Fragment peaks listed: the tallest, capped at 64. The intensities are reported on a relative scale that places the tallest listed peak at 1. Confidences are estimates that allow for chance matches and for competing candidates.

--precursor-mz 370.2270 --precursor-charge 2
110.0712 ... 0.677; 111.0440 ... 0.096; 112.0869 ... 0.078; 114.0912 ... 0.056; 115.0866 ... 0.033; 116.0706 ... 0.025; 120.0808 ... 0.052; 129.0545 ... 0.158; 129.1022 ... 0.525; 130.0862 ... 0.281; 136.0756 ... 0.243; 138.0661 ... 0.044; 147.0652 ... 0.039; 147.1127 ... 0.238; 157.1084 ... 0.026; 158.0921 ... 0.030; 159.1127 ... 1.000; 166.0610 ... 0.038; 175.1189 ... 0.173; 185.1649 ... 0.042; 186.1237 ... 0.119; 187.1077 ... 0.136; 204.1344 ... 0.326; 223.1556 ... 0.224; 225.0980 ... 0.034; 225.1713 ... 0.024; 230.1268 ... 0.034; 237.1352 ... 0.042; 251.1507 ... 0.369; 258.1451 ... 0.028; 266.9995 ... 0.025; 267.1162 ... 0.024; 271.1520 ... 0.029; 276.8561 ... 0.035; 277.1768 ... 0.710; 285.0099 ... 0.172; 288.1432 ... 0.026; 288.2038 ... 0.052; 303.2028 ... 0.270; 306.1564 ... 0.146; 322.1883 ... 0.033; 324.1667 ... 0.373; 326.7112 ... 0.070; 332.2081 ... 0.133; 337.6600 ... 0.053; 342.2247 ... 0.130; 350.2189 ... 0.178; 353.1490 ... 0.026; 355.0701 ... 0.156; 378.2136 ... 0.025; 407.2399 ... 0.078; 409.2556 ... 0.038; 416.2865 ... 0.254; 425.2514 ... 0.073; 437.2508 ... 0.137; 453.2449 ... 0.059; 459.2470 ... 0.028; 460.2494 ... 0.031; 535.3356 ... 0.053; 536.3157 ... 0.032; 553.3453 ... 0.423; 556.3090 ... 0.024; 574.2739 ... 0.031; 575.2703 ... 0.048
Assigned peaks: 147.1127: y1, 204.1344: y2, 303.2028: y3, 416.2865: y4, 553.3453: y5, 277.1768: y5++, 326.7112: y6++, 187.1077: b2, 324.1667: b3, 437.2508: b4, 536.3157: b5, 129.1022: y1-H2O, 130.0862: y1-NH3, 186.1237: y2-H2O, 306.1564: b3-H2O, 159.1127: a2, 409.2556: a4, 223.1556: internal HL-CO, 237.1352: internal VH, 251.1507: internal HL, 350.2189: internal VHL, 407.2399: internal HLVG, 110.0712: imm(H)
Suggested sequence: SVHLVGK
ID confidence: almost certain, 99%
Monoisotopic mass: 738.4388 Da
Precursor mass error: +0.8 ppm
From protein: Methionine--tRNA ligase (metG, A0A857DEP2)
Position in protein: 251-257
Neutral mass: 738.439 Da

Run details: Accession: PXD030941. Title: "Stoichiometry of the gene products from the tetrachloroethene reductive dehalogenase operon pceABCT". Sample: Dehalobacter restrictus. The proteins had been digested by trypsin. Spectra from Orbitrap Exploris 480, fragmentation method HCD.